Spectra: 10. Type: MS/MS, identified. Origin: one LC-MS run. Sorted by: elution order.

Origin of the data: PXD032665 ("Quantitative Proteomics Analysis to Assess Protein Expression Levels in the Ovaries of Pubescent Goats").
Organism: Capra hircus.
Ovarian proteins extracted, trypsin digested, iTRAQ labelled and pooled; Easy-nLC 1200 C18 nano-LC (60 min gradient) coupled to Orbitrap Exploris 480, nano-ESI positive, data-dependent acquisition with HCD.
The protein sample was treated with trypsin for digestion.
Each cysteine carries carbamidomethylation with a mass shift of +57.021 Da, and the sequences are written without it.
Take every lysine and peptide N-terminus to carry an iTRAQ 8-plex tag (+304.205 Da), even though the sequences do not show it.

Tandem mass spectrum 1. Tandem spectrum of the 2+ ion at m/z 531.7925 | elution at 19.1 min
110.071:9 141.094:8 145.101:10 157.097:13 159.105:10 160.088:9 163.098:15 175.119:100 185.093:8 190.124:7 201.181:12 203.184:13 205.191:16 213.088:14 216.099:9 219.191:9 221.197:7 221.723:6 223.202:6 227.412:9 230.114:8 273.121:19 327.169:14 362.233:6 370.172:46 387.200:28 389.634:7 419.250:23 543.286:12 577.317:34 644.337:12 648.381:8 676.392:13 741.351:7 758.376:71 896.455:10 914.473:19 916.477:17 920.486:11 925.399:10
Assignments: y1 (175.119), y3 (387.200), y5 (543.286), y6 (644.337), b1 (419.250), b3 (577.317), b4 (676.392), y2-NH3 (273.121), y3-NH3 (370.172), GV internal (157.097), PD-CO internal (185.093), PD internal (213.088)
Peptide call: NTGVPDR, fairly confident

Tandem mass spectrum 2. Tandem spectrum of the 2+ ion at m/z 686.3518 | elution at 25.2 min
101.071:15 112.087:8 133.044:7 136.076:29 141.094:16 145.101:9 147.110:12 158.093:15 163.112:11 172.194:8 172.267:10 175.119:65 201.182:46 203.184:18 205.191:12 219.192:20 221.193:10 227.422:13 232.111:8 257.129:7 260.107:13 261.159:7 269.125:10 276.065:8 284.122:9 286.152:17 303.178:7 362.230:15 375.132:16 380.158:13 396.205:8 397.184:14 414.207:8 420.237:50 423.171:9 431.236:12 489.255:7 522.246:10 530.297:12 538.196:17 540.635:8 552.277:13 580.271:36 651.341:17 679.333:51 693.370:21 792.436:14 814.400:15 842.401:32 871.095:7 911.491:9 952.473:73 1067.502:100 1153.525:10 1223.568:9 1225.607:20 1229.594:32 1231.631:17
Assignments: y1 (175.119), y2 (303.178), y3 (431.236), y4 (530.297), y5 (693.370), y6 (792.436), y7 (952.473), b1 (420.237), b2 (580.271), b3 (679.333), b4 (842.401), y1-NH3 (158.093), y2-NH3 (286.152), y3-NH3 (414.207), a2 (552.277), a3 (651.341), CV-CO internal (232.111), CV internal (260.107), CVY internal (423.171), Q immonium (101.071), R-NH3 immonium (112.087), C(cam) immonium (133.044), Y immonium (136.076)
Peptide call: DCVYVQQR, confident

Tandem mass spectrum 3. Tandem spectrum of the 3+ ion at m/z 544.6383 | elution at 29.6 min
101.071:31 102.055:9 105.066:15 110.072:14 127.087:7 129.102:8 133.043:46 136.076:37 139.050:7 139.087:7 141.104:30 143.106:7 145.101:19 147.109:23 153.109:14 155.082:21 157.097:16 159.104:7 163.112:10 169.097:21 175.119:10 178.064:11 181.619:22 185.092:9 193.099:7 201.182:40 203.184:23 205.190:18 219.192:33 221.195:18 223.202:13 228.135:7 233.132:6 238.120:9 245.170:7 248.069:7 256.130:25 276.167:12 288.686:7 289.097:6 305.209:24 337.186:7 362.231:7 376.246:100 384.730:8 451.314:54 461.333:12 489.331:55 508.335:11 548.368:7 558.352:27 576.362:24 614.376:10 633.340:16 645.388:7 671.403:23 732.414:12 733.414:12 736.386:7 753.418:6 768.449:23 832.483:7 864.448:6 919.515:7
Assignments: y1 (451.314), y2 (614.376), y3 (671.403), y4 (768.449), y4^2 (384.730), b1 (376.246), b2 (489.331), b3 (576.362), b4 (736.386), b5 (864.448), b3-H2O (558.352), a2 (461.333), a3 (548.368), Q immonium (101.071), C(cam) immonium (133.043), Y immonium (136.076), whole tag (305.209)
Peptide call: ALSCQPGYK, confident

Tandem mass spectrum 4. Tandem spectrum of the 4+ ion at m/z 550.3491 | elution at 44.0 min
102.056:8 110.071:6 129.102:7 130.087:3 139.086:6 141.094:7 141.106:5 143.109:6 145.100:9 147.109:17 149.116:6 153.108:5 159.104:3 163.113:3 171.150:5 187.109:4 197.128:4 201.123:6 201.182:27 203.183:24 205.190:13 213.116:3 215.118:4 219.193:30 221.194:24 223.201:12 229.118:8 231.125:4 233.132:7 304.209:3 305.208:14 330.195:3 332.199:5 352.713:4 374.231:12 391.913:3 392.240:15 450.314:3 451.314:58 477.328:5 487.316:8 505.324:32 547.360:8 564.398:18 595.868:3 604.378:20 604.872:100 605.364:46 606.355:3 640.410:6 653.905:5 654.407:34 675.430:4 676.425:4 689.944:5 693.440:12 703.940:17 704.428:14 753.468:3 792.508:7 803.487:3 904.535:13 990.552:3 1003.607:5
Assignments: y1 (451.314), y2 (564.398), y3 (693.440), y4 (792.508), b1 (392.240), b2 (505.324), b5^2 (547.360), b6^2 (604.872), b7^2 (654.407), b8^2 (703.940), b9^2 (753.468), y3-H2O (675.430), b2-H2O (487.316), b6-H2O^2 (595.868), a2 (477.328), VE-CO internal (201.123), VE internal (229.118), whole tag (305.208)
Peptide call: SLVGKDVVVELK, confident

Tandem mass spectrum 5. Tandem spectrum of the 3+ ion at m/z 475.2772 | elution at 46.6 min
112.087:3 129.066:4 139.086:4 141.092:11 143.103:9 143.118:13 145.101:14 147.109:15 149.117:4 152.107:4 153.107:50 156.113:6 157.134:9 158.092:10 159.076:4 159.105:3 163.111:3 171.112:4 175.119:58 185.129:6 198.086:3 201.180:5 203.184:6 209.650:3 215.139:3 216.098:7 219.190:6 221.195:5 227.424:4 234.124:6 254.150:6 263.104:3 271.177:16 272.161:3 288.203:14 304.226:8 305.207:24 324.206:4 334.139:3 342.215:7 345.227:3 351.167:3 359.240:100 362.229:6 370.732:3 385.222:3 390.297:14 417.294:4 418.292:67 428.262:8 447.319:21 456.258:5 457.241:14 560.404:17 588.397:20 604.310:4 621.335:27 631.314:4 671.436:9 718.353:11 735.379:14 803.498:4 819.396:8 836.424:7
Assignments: y1 (175.119), y5 (621.335), y7 (836.424), b1 (418.292), b3 (588.397), b5 (803.498), y1-NH3 (158.092), y5-NH3 (604.310), y7-NH3 (819.396), a1 (390.297), a2 (447.319), a3 (560.404), EGF internal (334.139), R-NH3 immonium (112.087)
Peptide call: IGLSQLEGFR, fairly confident

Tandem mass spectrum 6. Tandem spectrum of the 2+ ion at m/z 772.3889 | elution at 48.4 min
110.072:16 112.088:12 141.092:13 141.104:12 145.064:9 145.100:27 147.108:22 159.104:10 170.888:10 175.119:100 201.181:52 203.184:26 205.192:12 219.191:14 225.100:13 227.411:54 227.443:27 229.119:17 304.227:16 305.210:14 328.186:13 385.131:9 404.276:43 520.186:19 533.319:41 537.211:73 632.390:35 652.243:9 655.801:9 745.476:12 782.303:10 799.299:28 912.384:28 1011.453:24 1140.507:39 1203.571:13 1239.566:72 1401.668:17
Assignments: y1 (175.119), y4 (537.211), y5 (652.243), y6 (799.299), y7 (912.384), y8 (1011.453), y9 (1140.507), b1 (404.276), b2 (533.319), b3 (632.390), b4 (745.476), y4-NH3 (520.186), EV internal (229.119), R-NH3 immonium (112.088), whole tag (305.210)
Peptide call: VEVIFDCSDR, confident

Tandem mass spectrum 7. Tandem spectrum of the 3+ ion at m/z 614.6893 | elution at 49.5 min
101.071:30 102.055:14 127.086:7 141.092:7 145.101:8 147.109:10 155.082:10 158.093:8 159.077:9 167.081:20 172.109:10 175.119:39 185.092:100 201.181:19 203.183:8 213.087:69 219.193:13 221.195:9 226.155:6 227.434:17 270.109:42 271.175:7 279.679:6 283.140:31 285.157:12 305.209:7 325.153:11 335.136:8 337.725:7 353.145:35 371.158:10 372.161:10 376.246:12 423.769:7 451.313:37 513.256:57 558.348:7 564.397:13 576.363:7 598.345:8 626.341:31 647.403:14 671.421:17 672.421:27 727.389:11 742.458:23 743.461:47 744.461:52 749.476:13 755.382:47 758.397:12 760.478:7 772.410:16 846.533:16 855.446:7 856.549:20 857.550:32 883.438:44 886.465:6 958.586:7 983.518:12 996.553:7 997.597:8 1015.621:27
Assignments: y1 (175.119), y7 (758.397), y8 (886.465), y9 (983.518), y11^2 (598.345), b1 (376.246), b3 (576.363), b4 (647.403), b5 (760.478), y1-NH3 (158.093), b3-H2O (558.348), Q immonium (101.071)
Peptide call: AISALVPQGGPVLCR, fairly confident

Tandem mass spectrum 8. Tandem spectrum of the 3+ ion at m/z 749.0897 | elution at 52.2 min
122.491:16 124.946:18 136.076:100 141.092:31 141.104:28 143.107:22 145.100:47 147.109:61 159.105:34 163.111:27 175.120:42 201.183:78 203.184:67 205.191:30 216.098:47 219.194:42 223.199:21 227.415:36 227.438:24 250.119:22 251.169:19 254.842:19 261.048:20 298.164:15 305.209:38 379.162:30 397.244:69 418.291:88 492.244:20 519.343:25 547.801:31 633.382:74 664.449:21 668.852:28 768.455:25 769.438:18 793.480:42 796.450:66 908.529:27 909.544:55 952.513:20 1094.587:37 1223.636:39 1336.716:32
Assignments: y1 (175.120), y3 (664.449), y4 (793.480), y4^2 (397.244), y6 (1094.587), y6^2 (547.801), y7 (1223.636), y8 (1336.716), y8^2 (668.852), b1 (418.291), b2 (519.343), b3 (633.382), b4 (796.450), b5 (909.544), a4 (768.455), TN internal (216.098), TNY internal (379.162), TNYL internal (492.244), Y immonium (136.076)
Peptide call: ITNYLLEWDEGKR, fairly confident

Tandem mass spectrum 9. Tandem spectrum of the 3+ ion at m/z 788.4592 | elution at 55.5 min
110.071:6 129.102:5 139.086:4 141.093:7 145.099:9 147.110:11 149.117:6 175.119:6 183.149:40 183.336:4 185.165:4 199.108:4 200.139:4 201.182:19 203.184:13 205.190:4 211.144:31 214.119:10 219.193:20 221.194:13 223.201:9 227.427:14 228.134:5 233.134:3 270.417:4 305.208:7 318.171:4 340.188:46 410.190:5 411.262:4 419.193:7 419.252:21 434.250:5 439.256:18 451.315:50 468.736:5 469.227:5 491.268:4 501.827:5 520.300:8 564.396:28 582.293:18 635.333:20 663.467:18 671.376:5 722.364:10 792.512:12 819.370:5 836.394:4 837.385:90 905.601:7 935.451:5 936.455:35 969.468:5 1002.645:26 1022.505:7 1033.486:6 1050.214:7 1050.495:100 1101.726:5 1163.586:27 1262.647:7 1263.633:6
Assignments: y1 (451.315), y2 (564.396), y3 (663.467), y4 (792.512), y5 (905.601), y6 (1002.645), y6^2 (501.827), y7 (1101.726), b1 (419.252), b2 (520.300), b3 (635.333), b4 (722.364), b5 (837.385), b6 (936.455), b7 (1050.495), b8 (1163.586), b9 (1262.647), b5-H2O (819.370), b7-NH3 (1033.486), a7 (1022.505), PL-CO internal (183.149), NL-CO internal (200.139), PL internal (211.144), VN internal (214.119), NL internal (228.134), PLE internal (340.188), VPLE internal (439.256)
Peptide call: NTDSDVNLVVPLEVIK, confident

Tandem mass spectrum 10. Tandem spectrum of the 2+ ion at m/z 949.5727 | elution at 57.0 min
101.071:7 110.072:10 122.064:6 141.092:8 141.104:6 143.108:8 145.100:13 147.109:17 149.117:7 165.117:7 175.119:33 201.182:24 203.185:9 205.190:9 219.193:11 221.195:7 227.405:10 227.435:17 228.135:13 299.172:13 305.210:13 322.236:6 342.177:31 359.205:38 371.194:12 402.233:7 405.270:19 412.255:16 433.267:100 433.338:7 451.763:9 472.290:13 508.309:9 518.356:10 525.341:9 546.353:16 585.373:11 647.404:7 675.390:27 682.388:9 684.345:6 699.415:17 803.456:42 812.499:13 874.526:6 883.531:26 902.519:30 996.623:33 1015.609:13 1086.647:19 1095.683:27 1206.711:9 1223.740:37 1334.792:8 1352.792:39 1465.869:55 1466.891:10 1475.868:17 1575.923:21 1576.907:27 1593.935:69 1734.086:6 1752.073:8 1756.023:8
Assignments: y1 (175.119), y3 (359.205), y4 (472.290), y5 (585.373), y6 (699.415), y7 (812.499), y8 (883.531), y9 (996.623), y10 (1095.683), y11 (1223.740), y12 (1352.792), y13 (1465.869), b1 (433.267), b2 (546.353), b3 (675.390), b4 (803.456), b5 (902.519), b6 (1015.609), b7 (1086.647), y3-NH3 (342.177), y6-NH3 (682.388), y11-NH3 (1206.711), y12-H2O (1334.792), a1 (405.270), a2 (518.356), a3 (647.404), a5 (874.526), QV internal (228.135), AIN internal (299.172), LEQ internal (371.194), QVIA internal (412.255), Q immonium (101.071), whole tag (305.210)
Peptide call: QLEQVIAINLLPSR, confident